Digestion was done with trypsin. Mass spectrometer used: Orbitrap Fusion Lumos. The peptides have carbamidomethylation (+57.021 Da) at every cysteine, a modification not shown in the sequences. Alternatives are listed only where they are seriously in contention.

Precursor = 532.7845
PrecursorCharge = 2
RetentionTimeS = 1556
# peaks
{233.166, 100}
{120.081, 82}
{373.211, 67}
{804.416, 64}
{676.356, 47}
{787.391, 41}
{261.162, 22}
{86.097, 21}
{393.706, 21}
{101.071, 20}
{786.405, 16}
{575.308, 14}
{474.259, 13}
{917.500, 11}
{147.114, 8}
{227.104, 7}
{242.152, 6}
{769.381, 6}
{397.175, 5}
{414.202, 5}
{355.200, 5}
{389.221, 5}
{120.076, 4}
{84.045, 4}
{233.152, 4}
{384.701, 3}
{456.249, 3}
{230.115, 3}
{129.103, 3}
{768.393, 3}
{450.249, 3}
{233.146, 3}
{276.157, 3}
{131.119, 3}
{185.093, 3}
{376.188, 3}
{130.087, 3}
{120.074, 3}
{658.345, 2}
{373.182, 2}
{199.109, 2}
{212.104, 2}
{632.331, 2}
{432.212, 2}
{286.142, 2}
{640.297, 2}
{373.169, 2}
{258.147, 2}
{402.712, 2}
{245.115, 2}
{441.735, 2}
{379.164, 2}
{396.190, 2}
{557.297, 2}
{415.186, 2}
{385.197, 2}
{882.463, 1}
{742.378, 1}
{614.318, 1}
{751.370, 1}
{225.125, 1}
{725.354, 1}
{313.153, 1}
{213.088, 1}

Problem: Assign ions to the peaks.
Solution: y1 +K 147.114; y2 +E 276.157; y3 +P 373.211; y4 +T 474.259; y5 +T 575.308; y6 +T 676.356; y7 +Q 804.416; y7²⁺ 402.712; y8 +L 917.500; b2 +FL 261.162; b3 +Q 389.221; y1-H2O 129.103; y1-NH3 130.087; y2-H2O 258.147; y3-H2O 355.200; y4-H2O 456.249; y5-H2O 557.297; y6-H2O 658.345; y7-H2O 786.405; y7-NH3 787.391; y7-H2O²⁺ 393.706; y8-H2O²⁺ 450.249; a2 233.166; int TP 199.109; int QT-H2O 212.104; int PE 227.104; int QT 230.115; int LQ 242.152; int QTTT 432.212; immonium E-H2O 84.045; immonium L/I 86.097; immonium Q 101.071; immonium F 120.081

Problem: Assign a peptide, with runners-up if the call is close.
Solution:
  FLQTTTPEK - very strong, 99%